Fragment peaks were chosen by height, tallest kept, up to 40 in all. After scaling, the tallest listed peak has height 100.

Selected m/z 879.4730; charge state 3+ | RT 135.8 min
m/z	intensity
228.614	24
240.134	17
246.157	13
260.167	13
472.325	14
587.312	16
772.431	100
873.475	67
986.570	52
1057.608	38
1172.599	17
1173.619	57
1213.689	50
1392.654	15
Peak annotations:
  246.16 y2
  472.33 y4
  772.43 y7
  873.48 y8
  986.57 y9
  1057.61 y10
  1213.69 y12
Peptide matches:
- GWEKPSPIQEASIGVALTGQDILAR: highly likely, 90%
Backbone bonds with an ion: 7 of 24; Source protein: ATP-dependent RNA helicase cgh-1 (cgh-1, Q95YF3); Location: 62-86; Order taken from the database: G1-I13, G14-V15, G19-D21, A24-R25

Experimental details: Species sampled: Caenorhabditis elegans. Conditions of this sample: material: whole animals, neuronal proteins labelled by TurboID; genotype: pkc-1(nj3) loss of function; pan-neuronal TurboID; time: young adult; extract: streptavidin-enriched proteins, total peptides. The digest was prepared with trypsin. Acquisition details: instrument Q Exactive HF, fragmentation HCD.